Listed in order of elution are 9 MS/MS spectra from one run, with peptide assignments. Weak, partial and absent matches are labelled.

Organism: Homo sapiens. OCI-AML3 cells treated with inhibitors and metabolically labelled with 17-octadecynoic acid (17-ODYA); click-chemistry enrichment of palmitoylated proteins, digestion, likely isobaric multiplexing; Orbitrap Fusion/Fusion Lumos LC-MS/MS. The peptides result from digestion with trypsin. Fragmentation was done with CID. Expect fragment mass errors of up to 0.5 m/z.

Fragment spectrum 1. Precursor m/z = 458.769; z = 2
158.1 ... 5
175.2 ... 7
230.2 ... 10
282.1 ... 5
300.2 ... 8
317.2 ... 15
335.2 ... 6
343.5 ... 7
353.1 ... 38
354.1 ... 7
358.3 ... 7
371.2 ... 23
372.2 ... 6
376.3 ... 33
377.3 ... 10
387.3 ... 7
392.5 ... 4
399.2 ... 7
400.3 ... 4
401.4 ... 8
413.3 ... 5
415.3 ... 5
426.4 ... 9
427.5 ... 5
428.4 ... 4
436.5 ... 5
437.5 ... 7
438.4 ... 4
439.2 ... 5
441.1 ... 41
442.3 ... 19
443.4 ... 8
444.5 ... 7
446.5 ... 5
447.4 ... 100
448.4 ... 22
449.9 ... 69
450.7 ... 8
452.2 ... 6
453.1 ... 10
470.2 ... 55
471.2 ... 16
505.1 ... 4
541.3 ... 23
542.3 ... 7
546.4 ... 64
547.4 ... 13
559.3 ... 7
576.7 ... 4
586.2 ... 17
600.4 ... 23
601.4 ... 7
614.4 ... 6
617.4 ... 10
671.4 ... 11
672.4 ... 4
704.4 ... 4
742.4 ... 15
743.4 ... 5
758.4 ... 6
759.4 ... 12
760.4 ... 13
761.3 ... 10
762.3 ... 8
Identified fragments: 376.3 = y1 +K[TMT6plex], 447.4 = y2 +A, 546.4 = y3 +V, 617.4 = y4 +A, 704.4 = y5 +S, 300.2 = b3 +DPS, 371.2 = b4 +A, 470.2 = b5 +V, 541.3 = b6 +A, 358.3 = y1-H2O, 600.4 = y4-NH3, 282.1 = b3-H2O, 452.2 = b5-H2O, 353.1 = y5^2+ or b4-H2O, 449.9 = precursor-H2O^2+, 372.2 = b4 M+1, 377.3 = y1 M+1, 448.4 = y2 M+1, 471.2 = b5 M+1, 542.3 = b6 M+1, 547.4 = y3 M+1, 601.4 = y4-NH3 M+1
Hits:
  DPSAVAK[TMT6plex], 0.99
Modifications: a TMT 6/10/11-plex tag on K7; Molecular formula: C37[13C]4H70N9[15N]O13; Theoretical neutral mass: 915.5228 Da; Intensity explained: 61%; Bond coverage: 5 of 6; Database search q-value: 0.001

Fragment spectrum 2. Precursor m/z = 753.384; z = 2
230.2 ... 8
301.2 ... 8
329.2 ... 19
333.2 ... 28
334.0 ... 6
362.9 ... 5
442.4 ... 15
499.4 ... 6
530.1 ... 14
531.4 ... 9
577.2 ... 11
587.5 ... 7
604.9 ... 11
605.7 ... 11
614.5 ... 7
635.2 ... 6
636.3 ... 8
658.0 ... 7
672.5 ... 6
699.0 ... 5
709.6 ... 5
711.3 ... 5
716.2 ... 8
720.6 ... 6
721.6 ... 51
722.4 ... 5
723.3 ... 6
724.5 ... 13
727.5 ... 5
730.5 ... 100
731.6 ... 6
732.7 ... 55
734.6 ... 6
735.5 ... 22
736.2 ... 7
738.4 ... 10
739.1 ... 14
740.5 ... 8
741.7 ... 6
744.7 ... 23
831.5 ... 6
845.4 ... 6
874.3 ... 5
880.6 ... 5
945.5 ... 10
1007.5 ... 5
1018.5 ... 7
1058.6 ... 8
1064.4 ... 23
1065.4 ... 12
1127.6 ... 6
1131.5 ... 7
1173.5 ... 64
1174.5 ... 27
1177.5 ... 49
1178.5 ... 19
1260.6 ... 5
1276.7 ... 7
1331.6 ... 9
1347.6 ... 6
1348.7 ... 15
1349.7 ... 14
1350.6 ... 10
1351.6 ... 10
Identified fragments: 333.2 = y3 +SAR, 1007.5 = y9, 1064.4 = y10 +G, 1177.5 = y11 +I, 329.2 = b1 +[TMT6plex]-V, 442.4 = b2 +I, 499.4 = b3 +G, 614.5 = b4 +S[Formyl], 831.5 = b6 +GC[Carbamidomethyl], 945.5 = b7 +N, 1058.6 = b8 +L, 1173.5 = b9 +D, 1260.6 = b10 +S, 1331.6 = b11 +A, 874.3 = y8-H2O, 301.2 = a1, 744.7 = precursor-H2O^2+, 1065.4 = y10 M+1, 1174.5 = b9 M+1, 1178.5 = y11 M+1
Hits:
  [TMT6plex]-VIGS[Formyl]GC[Carbamidomethyl]NLDSAR, 0.90
Modifications: a TMT 6/10/11-plex tag on the N-terminus, formylation on S4 and carbamidomethylation on C6; Molecular formula: C58[13C]4H105N18[15N]O22S; Theoretical neutral mass: 1504.7507 Da; Intensity explained: 39%; Bond coverage: 10 of 11; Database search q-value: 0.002

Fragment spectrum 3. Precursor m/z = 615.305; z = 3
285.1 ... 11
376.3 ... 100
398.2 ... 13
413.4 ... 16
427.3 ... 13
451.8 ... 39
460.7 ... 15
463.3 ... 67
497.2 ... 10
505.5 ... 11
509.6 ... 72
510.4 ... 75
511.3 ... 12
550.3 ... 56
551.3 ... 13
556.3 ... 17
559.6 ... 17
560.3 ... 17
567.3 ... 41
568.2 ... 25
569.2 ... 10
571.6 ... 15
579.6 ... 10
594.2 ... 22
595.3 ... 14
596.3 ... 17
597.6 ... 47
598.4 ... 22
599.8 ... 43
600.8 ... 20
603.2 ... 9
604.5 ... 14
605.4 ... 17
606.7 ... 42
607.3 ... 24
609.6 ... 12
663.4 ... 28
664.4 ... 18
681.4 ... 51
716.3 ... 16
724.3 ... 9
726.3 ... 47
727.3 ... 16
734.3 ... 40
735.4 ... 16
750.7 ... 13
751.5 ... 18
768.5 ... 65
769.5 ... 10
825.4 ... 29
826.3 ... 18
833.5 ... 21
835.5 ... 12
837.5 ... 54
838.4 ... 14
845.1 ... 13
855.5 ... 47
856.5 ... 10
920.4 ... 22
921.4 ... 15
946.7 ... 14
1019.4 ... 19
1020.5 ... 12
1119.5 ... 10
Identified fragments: 556.3 = y4, 726.3 = y6 +LG, 825.4 = y7 +V, 413.4 = y7^2+, 606.7 = y10^2+ +TWV, 750.7 = y13^2+ +C[Carbamidomethyl]GA, 734.3 = b5, 920.4 = b6 +W, 1019.4 = b7 +V, 510.4 = b7^2+, 835.5 = b13^2+, 716.3 = b5-H2O, 609.6 = precursor-H2O^3+, 727.3 = y6 M+1, 735.4 = b5 M+1, 826.3 = y7 M+1, 921.4 = b6 M+1, 1020.5 = b7 M+1
Hits:
  [TMT6plex]-DC[Carbamidomethyl]GATWVVLGHS[Formyl]ER, 0.75
  something unlisted, 0.25

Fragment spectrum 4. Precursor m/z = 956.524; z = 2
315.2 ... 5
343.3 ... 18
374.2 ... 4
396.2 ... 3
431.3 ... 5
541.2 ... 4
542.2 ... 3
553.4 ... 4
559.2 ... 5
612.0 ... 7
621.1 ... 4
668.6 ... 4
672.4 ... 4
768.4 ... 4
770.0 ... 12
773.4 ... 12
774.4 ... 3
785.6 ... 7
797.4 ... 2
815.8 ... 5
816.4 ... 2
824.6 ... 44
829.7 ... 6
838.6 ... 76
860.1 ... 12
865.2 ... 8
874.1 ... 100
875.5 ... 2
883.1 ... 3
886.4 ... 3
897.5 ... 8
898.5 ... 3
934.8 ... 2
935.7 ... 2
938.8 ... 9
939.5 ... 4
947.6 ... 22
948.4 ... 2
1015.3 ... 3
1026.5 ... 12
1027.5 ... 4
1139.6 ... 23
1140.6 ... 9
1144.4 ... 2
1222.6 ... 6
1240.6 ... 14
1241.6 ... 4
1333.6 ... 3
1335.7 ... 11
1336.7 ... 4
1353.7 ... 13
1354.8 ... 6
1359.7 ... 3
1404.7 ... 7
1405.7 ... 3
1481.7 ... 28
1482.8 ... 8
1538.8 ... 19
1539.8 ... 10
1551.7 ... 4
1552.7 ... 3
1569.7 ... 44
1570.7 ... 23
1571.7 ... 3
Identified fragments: 374.2 = y3 +HAF, 431.3 = y4 +G, 559.2 = y5 +Q, 672.4 = y6 +L, 773.4 = y7 +T, 886.4 = y8 +I, 1144.4 = y10 +EE, 1359.7 = y12 +SQ, 1569.7 = y14 +PL, 785.6 = y14^2+, 343.3 = b1 +[TMT6plex]-I, 553.4 = b3 +PL, 768.4 = b5 +SQ, 897.5 = b6 +E, 1026.5 = b7 +E, 1139.6 = b8 +I, 1240.6 = b9 +T, 1353.7 = b10 +L, 1481.7 = b11 +Q, 1538.8 = b12 +G, 838.6 = b13^2+ +H, 874.1 = b14^2+ +A, 541.2 = y5-H2O, 1551.7 = y14-H2O, 1222.6 = b9-H2O, 1335.7 = b10-H2O, 315.2 = a1, 947.6 = precursor-H2O^2+, 774.4 = y7 M+1, 898.5 = b6 M+1, 1027.5 = b7 M+1, 1140.6 = b8 M+1, 1241.6 = b9 M+1, 1354.8 = b10 M+1, 1482.8 = b11 M+1, 1539.8 = b12 M+1, 1570.7 = y14 M+1
Hits:
  [TMT6plex]-IPLSQEEITLQGHAF, 0.99
Modifications: a TMT 6/10/11-plex tag on the N-terminus; Molecular formula: C84[13C]4H139N20[15N]O26; Theoretical neutral mass: 1911.0305 Da; Intensity explained: 76%; Bond coverage: 12 of 14; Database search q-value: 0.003; Termini: one end was not made by the enzyme

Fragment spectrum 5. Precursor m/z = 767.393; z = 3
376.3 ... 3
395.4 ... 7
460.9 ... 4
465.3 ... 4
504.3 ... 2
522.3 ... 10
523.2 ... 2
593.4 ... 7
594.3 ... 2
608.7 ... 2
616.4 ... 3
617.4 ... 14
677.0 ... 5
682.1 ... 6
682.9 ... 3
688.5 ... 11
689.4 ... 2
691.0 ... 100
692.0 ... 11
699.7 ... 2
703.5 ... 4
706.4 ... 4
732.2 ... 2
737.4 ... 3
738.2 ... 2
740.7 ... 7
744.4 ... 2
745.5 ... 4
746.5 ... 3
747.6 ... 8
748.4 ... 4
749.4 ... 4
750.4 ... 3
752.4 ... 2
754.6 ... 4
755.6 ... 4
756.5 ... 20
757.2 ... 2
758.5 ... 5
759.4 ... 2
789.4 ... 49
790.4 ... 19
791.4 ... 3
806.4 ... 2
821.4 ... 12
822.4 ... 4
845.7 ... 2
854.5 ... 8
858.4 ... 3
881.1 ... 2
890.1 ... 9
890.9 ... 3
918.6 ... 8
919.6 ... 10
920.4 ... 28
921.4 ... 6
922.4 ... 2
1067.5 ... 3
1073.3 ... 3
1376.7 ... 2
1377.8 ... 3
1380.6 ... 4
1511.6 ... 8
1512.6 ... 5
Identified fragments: 465.3 = y4, 522.3 = y5 +G, 593.4 = y6 +A, 789.4 = y8 +PV, 395.4 = y8^2+, 920.4 = y9 +M, 460.9 = y9^2+, 1067.5 = y10 +F, 740.7 = y14^2+, 706.4 = b4, 821.4 = b5 +D, 617.4 = b9^2+, 1380.6 = b10 +F, 691.0 = b10^2+, 1511.6 = b11 +M, 756.5 = b11^2+, 890.1 = b14^2+ +PVA, 1073.3 = b18^2+, 504.3 = y5-H2O, 688.5 = b4-H2O, 918.6 = b15^2+ or b6, 523.2 = y5 M+1, 594.3 = y6 M+1, 689.4 = b4-H2O M+1, 790.4 = y8 M+1, 822.4 = b5 M+1, 921.4 = y9 M+1, 1512.6 = b11 M+1
Hits:
  [TMT6plex]-IYAEDPSNNFMPVAGPLVH, 0.99
Modifications: a TMT 6/10/11-plex tag on the N-terminus; Molecular formula: C102[13C]4H159N24[15N]O30S; Theoretical neutral mass: 2299.1510 Da; Intensity explained: 73%; Bond coverage: 9 of 18; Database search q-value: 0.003; Termini: one end was not made by the enzyme

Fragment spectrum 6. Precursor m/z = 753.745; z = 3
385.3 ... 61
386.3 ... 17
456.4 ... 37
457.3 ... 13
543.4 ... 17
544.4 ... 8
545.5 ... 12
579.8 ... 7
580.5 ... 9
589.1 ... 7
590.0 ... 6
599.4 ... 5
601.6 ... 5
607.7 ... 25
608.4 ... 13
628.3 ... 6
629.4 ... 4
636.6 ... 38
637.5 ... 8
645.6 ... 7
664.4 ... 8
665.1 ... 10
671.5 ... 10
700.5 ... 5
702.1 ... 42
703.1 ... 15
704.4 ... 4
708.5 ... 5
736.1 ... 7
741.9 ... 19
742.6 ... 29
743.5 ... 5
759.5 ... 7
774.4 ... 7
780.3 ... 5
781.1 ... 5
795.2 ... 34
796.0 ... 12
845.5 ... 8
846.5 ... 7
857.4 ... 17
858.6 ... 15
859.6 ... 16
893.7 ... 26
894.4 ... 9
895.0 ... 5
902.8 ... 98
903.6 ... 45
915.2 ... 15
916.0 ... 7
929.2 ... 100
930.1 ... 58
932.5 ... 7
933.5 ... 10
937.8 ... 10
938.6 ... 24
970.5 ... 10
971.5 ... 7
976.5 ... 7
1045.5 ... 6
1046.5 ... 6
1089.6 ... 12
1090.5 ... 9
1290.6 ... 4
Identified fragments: 385.3 = y3 +PLR, 456.4 = y4 +A, 543.4 = y5 +S, 671.5 = y6 +Q, 742.6 = y7 +A, 857.4 = y8 +D, 970.5 = y9 +L, 774.4 = b6, 976.5 = b8 +SD, 1089.6 = b9 +I, 545.5 = b9^2+, 589.1 = b10^2+ +S, 645.6 = b11^2+ +L, 702.1 = b12^2+ +L, 759.5 = b13^2+ +D, 795.2 = b14^2+ +A, 902.8 = b16^2+ +QS, 636.6 = b11-H2O^2+, 893.7 = b16-H2O^2+, 929.2 = b17-H2O^2+, 386.3 = y3 M+1, 457.3 = y4 M+1, 544.4 = y5 M+1, 971.5 = y9 M+1, 1090.5 = b9 M+1
Hits:
  [TMT6plex]-SLAMAASDISLLDAQSAPLR, 0.99
Modifications: a TMT 6/10/11-plex tag on the N-terminus; Molecular formula: C94[13C]4H168N25[15N]O32S; Theoretical neutral mass: 2258.2143 Da; Intensity explained: 59%; Bond coverage: 11 of 19; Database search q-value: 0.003; Termini: one end was not made by the enzyme

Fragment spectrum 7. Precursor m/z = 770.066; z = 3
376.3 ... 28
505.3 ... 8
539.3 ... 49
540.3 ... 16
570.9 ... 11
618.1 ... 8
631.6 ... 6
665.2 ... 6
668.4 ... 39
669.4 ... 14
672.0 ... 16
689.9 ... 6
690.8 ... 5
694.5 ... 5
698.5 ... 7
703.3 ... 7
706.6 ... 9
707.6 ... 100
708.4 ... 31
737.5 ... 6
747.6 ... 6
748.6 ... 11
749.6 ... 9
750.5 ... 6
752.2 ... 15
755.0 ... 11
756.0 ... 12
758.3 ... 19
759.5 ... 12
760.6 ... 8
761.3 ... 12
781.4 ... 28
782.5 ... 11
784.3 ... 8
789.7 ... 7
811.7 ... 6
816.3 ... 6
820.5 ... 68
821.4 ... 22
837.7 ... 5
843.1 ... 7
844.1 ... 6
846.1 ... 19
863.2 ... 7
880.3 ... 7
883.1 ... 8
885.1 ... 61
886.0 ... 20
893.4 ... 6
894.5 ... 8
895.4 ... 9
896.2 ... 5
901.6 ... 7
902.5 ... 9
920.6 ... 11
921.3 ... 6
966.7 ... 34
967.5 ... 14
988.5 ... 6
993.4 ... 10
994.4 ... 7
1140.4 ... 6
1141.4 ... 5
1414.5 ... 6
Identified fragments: 376.3 = y1 +K[TMT6plex], 539.3 = y2 +Y, 668.4 = y3 +E, 781.4 = y4 +L, 894.5 = y5 +I, 505.3 = b3 +[TMT6plex]-GSM, 665.2 = b4 +C[Carbamidomethyl], 880.3 = b6 +NT, 993.4 = b7 +L, 1140.4 = b8 +F, 570.9 = b8^2+, 672.0 = b10^2+ +SD, 707.6 = b11^2+ +A, 820.5 = b13^2+ +IL, 885.1 = b14^2+ +E, 966.7 = b15^2+ +Y, 756.0 = y11-H2O^2+, 761.3 = b5-H2O, 698.5 = b11-H2O^2+, 755.0 = b12-H2O^2+, 540.3 = y2 M+1, 669.4 = y3 M+1, 782.5 = y4 M+1, 994.4 = b7 M+1, 1141.4 = b8 M+1
Hits:
  [TMT6plex]-GSMC[Carbamidomethyl]NTLFSDAILEYK[TMT6plex] picked at isotope +1, 0.99
Modifications: a TMT 6/10/11-plex tag on the N-terminus, carbamidomethylation on C4 and a TMT 6/10/11-plex tag on K16; Molecular formula: C96[13C]8H165N21[15N]2O31S2; Theoretical neutral mass: 2306.1692 Da; Intensity explained: 61%; Bond coverage: 11 of 15; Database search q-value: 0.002

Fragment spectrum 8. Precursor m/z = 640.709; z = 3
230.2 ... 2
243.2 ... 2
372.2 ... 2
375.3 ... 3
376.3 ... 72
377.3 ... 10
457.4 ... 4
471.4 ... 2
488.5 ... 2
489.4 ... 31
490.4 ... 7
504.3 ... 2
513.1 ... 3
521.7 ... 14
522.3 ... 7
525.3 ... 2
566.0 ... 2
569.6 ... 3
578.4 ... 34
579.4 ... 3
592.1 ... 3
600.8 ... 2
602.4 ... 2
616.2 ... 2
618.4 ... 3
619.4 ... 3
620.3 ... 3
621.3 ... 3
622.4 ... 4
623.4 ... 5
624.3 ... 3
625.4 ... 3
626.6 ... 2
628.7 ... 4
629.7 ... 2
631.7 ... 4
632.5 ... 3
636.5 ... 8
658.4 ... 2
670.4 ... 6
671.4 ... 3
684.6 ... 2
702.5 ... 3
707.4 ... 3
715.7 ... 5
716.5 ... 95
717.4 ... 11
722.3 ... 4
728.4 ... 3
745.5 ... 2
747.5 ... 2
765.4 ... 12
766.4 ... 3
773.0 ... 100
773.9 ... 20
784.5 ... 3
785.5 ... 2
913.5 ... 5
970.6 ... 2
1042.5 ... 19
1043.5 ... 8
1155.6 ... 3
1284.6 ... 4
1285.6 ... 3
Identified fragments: 376.3 = y1 +K[TMT6plex], 489.4 = y2 +L, 636.5 = y3 +F, 765.4 = y4 +E, 670.4 = b4, 913.5 = b6 +N[Deamidated]Q, 457.4 = b6^2+, 1042.5 = b7 +E, 521.7 = b7^2+, 1155.6 = b8 +I, 578.4 = b8^2+, 1284.6 = b9 +E, 716.5 = b10^2+ +F, 773.0 = b11^2+ +L, 618.4 = y3-H2O, 747.5 = y4-H2O, 707.4 = b10-H2O^2+, 377.3 = y1 M+1, 490.4 = y2 M+1, 671.4 = b4 M+1, 766.4 = y4 M+1, 1043.5 = b7 M+1, 1285.6 = b9 M+1
Hits:
  [TMT6plex]-VDLLN[Deamidated]QEIEFLK[TMT6plex], 0.50
  [TMT6plex]-VDLLNQ[Deamidated]EIEFLK[TMT6plex], 0.45
Same sequence; the site is what is uncertain.

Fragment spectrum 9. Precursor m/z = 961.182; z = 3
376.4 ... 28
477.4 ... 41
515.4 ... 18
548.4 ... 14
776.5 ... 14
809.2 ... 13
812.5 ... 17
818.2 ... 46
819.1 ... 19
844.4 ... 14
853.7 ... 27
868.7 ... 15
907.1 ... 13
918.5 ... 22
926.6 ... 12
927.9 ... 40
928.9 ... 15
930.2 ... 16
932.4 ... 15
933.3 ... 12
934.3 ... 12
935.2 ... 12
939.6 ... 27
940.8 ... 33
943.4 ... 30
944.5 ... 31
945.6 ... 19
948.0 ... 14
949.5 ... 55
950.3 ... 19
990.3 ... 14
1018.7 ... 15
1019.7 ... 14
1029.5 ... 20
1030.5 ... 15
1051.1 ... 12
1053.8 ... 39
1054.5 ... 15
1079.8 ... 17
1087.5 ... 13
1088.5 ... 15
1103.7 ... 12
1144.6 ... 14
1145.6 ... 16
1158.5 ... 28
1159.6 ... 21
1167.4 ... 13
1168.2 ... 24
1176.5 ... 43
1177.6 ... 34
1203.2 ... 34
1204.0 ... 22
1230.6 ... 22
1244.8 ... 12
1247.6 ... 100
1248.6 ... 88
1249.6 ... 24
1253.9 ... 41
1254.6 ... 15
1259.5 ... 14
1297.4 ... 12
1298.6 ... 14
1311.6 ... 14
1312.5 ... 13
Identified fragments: 376.4 = y1 +K[TMT6plex], 477.4 = y2 +T, 548.4 = y3 +A, 776.5 = y5 +DL, 939.6 = y6 +Y, 1311.6 = y9 +DEQ, 818.2 = y12^2+ +PLL, 853.7 = y13^2+ +A, 844.4 = b6, 1029.5 = b8 +NA, 1176.5 = b9 +F, 1053.8 = b17^2+, 1203.2 = b20^2+ +DLA, 1253.9 = b21^2+ +T, 1230.6 = b10-NH3, 1244.8 = b21-H2O^2+, 1158.5 = b9-H2O or b19-H2O^2+, 1247.6 = b10 or y20^2+, 1030.5 = b8 M+1, 1177.6 = b9 M+1, 1312.5 = y9 M+1
Hits:
  [TMT6plex]-ASDVLENAFAPLLDEQYDLATK[TMT6plex], 0.90
Modifications: a TMT 6/10/11-plex tag on the N-terminus and a TMT 6/10/11-plex tag on K22; Molecular formula: C124[13C]8H207N27[15N]2O42; Theoretical neutral mass: 2880.5163 Da; Intensity explained: 42%; Bond coverage: 10 of 21; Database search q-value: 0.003; Termini: one end was not made by the enzyme